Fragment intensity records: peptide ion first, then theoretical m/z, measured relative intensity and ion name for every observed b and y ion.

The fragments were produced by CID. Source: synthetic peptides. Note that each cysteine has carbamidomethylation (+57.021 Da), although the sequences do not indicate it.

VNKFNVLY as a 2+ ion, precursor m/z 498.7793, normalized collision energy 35
182.081 59 y1
214.119 9 b2
245.145 2 b4^2
295.165 30 y2
342.214 8 b3
351.700 9 b6^2
392.224 1 y6^2
394.234 47 y3
408.242 36 b7^2
449.245 2 y7^2
489.282 80 b4
508.277 1 y4
603.325 11 b5
655.345 8 y5
702.393 52 b6
783.440 23 y6
815.477 100 b7
897.483 7 y7

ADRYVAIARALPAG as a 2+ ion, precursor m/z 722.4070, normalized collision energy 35
244.129 4 y3
343.172 4 b3
508.785 6 b9^2
544.304 3 b10^2
584.352 2 y6
600.846 6 b11^2
605.304 1 b5
629.375 100 y12^2
655.389 4 y7
676.341 2 b6
684.891 4 b13^2
686.888 1 y13^2
768.473 3 y8
789.425 3 b7
839.510 8 y9
860.462 2 b8
938.578 6 y10
1101.641 12 y11

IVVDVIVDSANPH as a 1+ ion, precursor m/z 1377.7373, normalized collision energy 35
427.255 34 b4
438.210 8 y4
525.242 87 y5
526.324 71 b5
639.408 100 b6
640.269 65 y6
738.476 64 b7
739.337 43 y7
852.421 29 y8
853.503 51 b8
940.535 43 b9
951.489 98 y9
1011.572 37 b10
1066.516 26 y10
1125.615 64 b11
1165.585 32 y11
1222.668 23 b12
1264.653 3 y12

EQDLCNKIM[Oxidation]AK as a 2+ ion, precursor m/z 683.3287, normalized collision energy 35
218.150 14 y2
365.185 43 y3
373.135 14 b3
478.269 43 y4
497.265 57 y8^2
554.778 57 y9^2
606.364 29 y5
610.276 71 b10^2
618.807 100 y10^2
720.407 43 y6
880.438 71 y7
993.522 43 y8
1001.472 29 b8
1108.549 43 y9
1148.507 14 b9
1219.545 29 b10

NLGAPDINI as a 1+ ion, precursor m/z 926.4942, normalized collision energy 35
285.156 2 b3
356.193 4 b4
359.229 2 y3
453.246 1 b5
568.273 7 b6
571.309 100 y5
642.346 9 y6
681.357 27 b7
699.367 17 y7
795.400 12 b8
812.451 7 y8